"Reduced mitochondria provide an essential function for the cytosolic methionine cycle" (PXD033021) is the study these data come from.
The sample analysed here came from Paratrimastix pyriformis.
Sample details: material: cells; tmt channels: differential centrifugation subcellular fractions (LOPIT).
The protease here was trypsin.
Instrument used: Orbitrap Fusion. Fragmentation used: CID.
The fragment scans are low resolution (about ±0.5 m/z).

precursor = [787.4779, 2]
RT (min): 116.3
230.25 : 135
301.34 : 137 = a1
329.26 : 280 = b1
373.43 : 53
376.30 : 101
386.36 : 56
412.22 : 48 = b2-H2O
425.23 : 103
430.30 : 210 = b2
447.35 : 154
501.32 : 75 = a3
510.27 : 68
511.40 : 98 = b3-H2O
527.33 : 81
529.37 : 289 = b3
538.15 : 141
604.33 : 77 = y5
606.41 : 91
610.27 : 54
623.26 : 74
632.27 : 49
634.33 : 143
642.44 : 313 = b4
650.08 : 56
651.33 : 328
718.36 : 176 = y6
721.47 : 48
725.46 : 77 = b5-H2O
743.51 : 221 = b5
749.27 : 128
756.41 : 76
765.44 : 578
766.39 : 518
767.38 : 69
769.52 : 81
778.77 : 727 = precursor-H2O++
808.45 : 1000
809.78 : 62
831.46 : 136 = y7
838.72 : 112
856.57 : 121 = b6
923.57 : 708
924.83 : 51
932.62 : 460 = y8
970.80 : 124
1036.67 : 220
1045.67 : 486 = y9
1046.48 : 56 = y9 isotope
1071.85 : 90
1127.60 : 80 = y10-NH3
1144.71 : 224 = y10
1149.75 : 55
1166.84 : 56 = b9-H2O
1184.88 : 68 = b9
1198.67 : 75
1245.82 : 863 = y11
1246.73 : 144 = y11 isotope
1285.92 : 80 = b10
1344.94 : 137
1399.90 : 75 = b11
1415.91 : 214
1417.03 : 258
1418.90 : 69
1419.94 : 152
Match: [+229.1629]-VTVLTLNTLTNR (99%)
PTMs: a TMT 6/10/11-plex tag on the N-terminus
Chemical formula: C66[13C]4H125N18[15N]O21
Backbone bonds with an ion: 10 of 11
Residues whose order the peaks leave open: T8-L9